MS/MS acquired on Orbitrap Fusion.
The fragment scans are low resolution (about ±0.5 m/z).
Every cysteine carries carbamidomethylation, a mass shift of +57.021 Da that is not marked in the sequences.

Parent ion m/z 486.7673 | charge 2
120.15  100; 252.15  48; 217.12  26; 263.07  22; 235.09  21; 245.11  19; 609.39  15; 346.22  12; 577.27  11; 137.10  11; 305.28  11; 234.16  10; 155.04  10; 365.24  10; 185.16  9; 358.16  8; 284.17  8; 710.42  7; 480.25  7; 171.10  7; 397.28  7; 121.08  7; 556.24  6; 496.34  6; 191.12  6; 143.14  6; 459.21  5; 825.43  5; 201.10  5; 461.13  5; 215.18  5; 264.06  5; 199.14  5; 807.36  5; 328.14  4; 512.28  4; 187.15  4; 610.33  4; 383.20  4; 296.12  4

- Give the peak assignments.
  137.10	y1-H2O
155.04	y1
234.16	y2-H2O
235.09	a2 or y2-NH3
245.11	b2-H2O
252.15	y2
263.07	b2
305.28	y5++
346.22	b3-H2O
365.24	y3
461.13	b4
512.28	y4
609.39	y5
610.33	y5 isotope
710.42	y6
807.36	y7-H2O
825.43	y7

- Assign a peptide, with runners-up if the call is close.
  * FDTPFLPK(+8) 0.99